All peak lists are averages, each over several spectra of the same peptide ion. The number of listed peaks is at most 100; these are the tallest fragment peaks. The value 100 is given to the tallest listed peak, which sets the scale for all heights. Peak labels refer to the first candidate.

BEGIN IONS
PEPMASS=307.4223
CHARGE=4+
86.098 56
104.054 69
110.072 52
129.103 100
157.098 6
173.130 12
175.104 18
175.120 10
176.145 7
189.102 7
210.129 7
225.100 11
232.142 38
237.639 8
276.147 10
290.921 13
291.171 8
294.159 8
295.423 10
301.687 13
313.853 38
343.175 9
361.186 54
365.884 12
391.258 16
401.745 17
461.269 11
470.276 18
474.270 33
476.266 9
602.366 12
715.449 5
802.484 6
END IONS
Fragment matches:
y1 175.120
y2 232.142
y3 361.186
y4 474.270
y4^2 237.639
y5 602.366
y5^2 301.687
y6 715.449
y7 802.484
y7^2 401.745
y8^2 470.276
y8^3 313.853
y10^3 365.884
y3-H2O 343.175
y8-H2O^2 461.269
GV-CO internal 129.103
GV internal 157.098
HS internal 225.100
GVH internal 294.159
imm. L/I 86.098
imm. M 104.054
imm. H 110.072
Call: MGVHSLKIEGR
ID confidence: 99%
Other contenders: none
Modifications: none
Calculated monoisotopic mass: 1225.6601 Da
Protein: tRNA hydroxylation protein P (trhP, P76403)

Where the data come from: The material is from Escherichia coli. Precursors were fragmented using HCD.